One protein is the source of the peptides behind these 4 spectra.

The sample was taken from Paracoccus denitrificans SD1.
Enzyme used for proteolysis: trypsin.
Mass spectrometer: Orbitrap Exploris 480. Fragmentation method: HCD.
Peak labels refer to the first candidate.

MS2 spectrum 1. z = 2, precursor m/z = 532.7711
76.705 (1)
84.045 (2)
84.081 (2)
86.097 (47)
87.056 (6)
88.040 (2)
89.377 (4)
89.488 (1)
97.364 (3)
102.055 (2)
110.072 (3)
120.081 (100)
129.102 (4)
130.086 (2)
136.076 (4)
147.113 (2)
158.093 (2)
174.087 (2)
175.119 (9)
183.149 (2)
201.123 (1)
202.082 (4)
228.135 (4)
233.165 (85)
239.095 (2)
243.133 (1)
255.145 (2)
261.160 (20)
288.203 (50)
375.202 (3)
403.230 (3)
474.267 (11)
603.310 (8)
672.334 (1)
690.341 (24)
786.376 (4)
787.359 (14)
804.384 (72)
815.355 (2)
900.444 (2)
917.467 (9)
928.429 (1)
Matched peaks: 175.119: y1 +R | 288.203: y2 +L | 403.230: y3 +D | 474.267: y4 +A | 603.310: y5 +E | 690.341: y6 +S | 804.384: y7 +N | 917.467: y8 +L | 261.160: b2 +FL | 375.202: b3 +N | 158.093: y1-NH3 | 672.334: y6-H2O | 786.376: y7-H2O | 787.359: y7-NH3 | 900.444: y8-NH3 | 233.165: a2 | 174.087: int(NS-CO) | 202.082: int(NS) | 228.135: int(LN) | 84.045: imm E-H2O | 86.097: imm L/I | 87.056: imm N | 88.040: imm D | 102.055: imm E | 120.081: imm F
Suggested sequence: FLNSEADLR, 99%

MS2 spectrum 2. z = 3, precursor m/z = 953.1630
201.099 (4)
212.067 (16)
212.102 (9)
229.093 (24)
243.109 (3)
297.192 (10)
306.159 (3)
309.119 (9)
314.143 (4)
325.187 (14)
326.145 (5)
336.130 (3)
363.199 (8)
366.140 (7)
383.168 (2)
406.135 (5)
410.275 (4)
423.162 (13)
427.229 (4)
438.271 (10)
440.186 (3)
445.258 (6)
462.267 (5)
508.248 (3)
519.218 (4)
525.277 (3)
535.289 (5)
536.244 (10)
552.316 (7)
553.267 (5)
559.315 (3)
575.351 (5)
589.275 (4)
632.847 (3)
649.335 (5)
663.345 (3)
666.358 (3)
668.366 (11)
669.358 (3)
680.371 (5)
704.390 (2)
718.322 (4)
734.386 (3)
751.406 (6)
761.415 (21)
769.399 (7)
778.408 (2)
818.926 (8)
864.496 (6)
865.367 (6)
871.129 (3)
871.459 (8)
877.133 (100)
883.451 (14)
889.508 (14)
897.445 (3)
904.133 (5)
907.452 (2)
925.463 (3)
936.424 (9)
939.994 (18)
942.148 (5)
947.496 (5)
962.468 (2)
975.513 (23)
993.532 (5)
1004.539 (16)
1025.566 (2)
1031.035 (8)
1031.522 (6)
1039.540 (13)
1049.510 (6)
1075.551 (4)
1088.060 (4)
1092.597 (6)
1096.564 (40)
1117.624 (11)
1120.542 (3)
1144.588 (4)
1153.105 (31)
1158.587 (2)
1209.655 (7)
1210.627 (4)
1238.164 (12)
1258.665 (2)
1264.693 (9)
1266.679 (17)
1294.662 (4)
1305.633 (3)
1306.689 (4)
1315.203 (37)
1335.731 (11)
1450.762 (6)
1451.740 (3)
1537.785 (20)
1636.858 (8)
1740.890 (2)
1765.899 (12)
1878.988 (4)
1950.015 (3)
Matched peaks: 363.199: y3 +STR | 462.267: y4 +V | 575.351: y5 +I | 704.390: y6 +E | 761.415: y7 +G | 889.508: y8 +K | 445.258: y8++ | 1004.539: y9 +D | 1117.624: y10 +L | 559.315: y10++ | 1264.693: y11 +F | 632.847: y11++ | 1335.731: y12 +A | 668.366: y12++ | 1450.762: y13 +D | 1537.785: y14 +S | 769.399: y14++ | 1636.858: y15 +V | 818.926: y15++ | 1765.899: y16 +E | 883.451: y16++ | 1878.988: y17 +I | 939.994: y17++ | 1950.015: y18 +A | 975.513: y18++ | 1039.540: y19++ +Q | 1096.564: y20++ +N | 1153.105: y21++ +L | 1209.655: y22++ +L | 1238.164: y23++ +G | 1266.679: y24++ +G | 1315.203: y25++ +P | 877.133: y25+++ | 229.093: b2 +NN | 326.145: b3 +P | 383.168: b4 +G | 440.186: b5 +G | 553.267: b6 +L | 666.358: b7 +L | 1031.035: y19-NH3++ | 1088.060: y20-NH3++ | 1144.588: y21-NH3++ | 1306.689: y25-NH3++ | 212.067: b2-NH3 | 309.119: b3-NH3 | 366.140: b4-NH3 | 423.162: b5-NH3 | 536.244: b6-NH3 | 649.335: b7-NH3 | 962.468: b10-NH3 | 1075.551: b11-NH3 | 201.099: a2 | 525.277: a6 | 947.496: prec-NH3+++ | 212.102: int(NP) | 243.109: int(NQ) | 314.143: int(NQA) | 325.187: int(PGGL) | 427.229: int(LNQA) | 438.271: int(PGGLL) | 552.316: int(PGGLLN)
Suggested sequence: NNPGGLLNQAIEVSDAFLDKGEIVSTR, 99%

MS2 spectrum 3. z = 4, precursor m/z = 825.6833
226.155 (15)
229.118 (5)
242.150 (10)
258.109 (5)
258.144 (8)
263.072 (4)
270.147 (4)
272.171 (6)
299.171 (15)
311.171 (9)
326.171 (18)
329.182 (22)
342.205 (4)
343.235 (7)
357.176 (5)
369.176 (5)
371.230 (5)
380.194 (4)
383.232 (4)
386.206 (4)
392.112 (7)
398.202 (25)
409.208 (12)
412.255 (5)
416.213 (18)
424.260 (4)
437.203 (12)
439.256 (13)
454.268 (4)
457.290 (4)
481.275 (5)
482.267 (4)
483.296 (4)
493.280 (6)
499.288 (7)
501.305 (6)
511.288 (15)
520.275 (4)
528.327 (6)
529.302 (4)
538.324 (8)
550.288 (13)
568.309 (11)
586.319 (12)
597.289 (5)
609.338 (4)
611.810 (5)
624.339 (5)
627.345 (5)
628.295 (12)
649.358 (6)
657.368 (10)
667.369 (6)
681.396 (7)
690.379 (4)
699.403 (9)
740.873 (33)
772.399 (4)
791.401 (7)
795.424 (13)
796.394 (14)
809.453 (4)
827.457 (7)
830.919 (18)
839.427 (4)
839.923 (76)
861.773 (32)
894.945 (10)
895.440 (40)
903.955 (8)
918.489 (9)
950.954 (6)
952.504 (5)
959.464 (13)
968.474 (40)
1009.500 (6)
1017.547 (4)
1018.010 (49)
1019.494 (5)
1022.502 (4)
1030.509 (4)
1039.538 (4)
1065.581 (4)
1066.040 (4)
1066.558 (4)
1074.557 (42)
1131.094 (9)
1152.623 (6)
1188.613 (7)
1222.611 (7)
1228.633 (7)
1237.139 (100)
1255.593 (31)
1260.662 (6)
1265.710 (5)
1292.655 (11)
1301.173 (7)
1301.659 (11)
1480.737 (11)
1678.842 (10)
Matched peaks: 272.171: y2 +PR | 457.290: y4 +GK | 528.327: y5 +A | 657.368: y6 +E | 772.399: y7 +D | 1255.593: y11 | 628.295: y11++ | 1480.737: y13 +PK | 740.873: y13++ | 791.401: y14++ +T | 1678.842: y15 +P | 839.923: y15++ | 903.955: y16++ +Q | 968.474: y17++ +E | 1018.010: y18++ +V | 1074.557: y19++ +I | 1131.094: y20++ +I | 1188.613: y21++ +D | 1237.139: y22++ +P | 1301.173: y23++ +Q | 329.182: b3 +SIQ | 416.213: b4 +S | 529.302: b5 +L | 586.319: b6 +G | 699.403: b7 +I | 827.457: b8 +Q | 1039.538: b10 +PD | 1152.623: b11 +I | 1265.710: b12 +I | 830.919: y15-H2O++ | 894.945: y16-H2O++ | 895.440: y16-NH3++ | 959.464: y17-H2O++ | 1009.500: y18-NH3++ | 1066.040: y19-NH3++ | 1228.633: y22-NH3++ | 1292.655: y23-NH3++ | 311.171: b3-H2O | 398.202: b4-H2O | 511.288: b5-H2O | 568.309: b6-H2O | 681.396: b7-H2O | 809.453: b8-H2O | 1022.502: b10-NH3 | 501.305: a5 | 226.155: int(PK) | 229.118: int(DI) | 242.150: int(IQ) | 258.109: int(EQ) | 258.144: int(SLG) | 299.171: int(GIQ) | 326.171: int(PDI) | 342.205: int(DII) | 357.176: int(VEQ) | 371.230: int(SLGI) | 386.206: int(QSLG) | 412.255: int(LGIQ) | 439.256: int(PDII) | 538.324: int(PDIIV) | 667.369: int(PDIIVE)
Suggested sequence: SIQSLGIQPDIIVEQPTPKPQEEDEAGKPR, 99%

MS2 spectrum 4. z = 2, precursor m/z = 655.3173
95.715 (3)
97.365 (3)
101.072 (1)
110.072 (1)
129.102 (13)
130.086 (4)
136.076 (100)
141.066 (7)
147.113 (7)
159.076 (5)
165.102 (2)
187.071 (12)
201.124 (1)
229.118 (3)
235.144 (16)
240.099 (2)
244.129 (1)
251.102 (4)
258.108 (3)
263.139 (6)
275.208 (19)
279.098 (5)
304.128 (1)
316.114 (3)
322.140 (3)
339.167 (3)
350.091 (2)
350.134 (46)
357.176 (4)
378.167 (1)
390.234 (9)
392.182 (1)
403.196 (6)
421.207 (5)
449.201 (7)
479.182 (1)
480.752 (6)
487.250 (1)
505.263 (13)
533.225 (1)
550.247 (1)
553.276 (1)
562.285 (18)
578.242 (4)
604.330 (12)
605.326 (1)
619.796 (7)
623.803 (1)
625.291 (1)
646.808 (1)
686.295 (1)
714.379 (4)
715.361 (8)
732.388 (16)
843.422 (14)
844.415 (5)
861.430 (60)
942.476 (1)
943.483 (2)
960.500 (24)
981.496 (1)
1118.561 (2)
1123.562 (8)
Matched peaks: 147.113: y1 +K | 275.208: y2 +K | 390.234: y3 +D | 505.263: y4 +D | 604.330: y5 +V | 732.388: y6 +Q | 861.430: y7 +E | 960.500: y8 +V | 480.752: y8++ | 1123.562: y9 +Y | 562.285: y9++ | 619.796: y10++ +D | 187.071: b2 +AD | 350.134: b3 +Y | 449.201: b4 +V | 578.242: b5 +E | 129.102: y1-H2O | 130.086: y1-NH3 | 487.250: y4-H2O | 714.379: y6-H2O | 715.361: y6-NH3 | 843.422: y7-H2O | 553.276: y9-H2O++ | 159.076: a2 | 322.140: a3 | 421.207: a4 | 550.247: a5 | 646.808: prec-NH3++ | 201.124: int(VE-CO) | 229.118: int(VE) | 235.144: int(YV-CO) | 240.099: int(EQ-H2O) | 244.129: int(DK) | 251.102: int(DY-CO) | 258.108: int(EQ) | 263.139: int(YV) | 279.098: int(DY) | 339.167: int(VEQ-H2O) | 357.176: int(VEQ) | 378.167: int(DYV) | 392.182: int(YVE) | 101.072: imm Q | 136.076: imm Y
Suggested sequence: ADYVEQVDDKK, 99%

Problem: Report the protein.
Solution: Carboxyl-terminal protease (Pden_2508, A1B501).

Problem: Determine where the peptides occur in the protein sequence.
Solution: ADYVEQVDDKK (53-63), NNPGGLLNQAIEVSDAFLDKGEIVSTR (240-266), SIQSLGIQPDIIVEQPTPKPQEEDEAGKPR (353-382), FLNSEADLR (387-395).

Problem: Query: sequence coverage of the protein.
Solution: The sequence coverage is 77 of 471 residues, equal to 16%.